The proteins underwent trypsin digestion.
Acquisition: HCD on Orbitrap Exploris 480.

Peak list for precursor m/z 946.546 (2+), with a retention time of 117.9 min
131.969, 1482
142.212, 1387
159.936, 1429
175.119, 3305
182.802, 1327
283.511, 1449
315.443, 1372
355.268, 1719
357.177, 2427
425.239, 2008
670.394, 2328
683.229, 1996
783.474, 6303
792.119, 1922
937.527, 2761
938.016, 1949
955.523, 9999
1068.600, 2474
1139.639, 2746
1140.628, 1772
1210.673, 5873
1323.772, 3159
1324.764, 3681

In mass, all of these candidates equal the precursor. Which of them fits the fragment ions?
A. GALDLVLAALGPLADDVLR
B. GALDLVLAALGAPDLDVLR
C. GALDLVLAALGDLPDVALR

C, i.e. GALDLVLAALGDLPDVALR.

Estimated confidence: 99%
Matched peaks: y1 = 175.119, y6 = 670.394, y7 = 783.474, y9 = 955.523, y10 = 1068.600, y11 = 1139.639, y12 = 1210.673, y13 = 1323.772, b4 = 357.177, precursor-H2O²⁺ = 937.527, precursor-NH3²⁺ = 938.016, internal LPDV = 425.239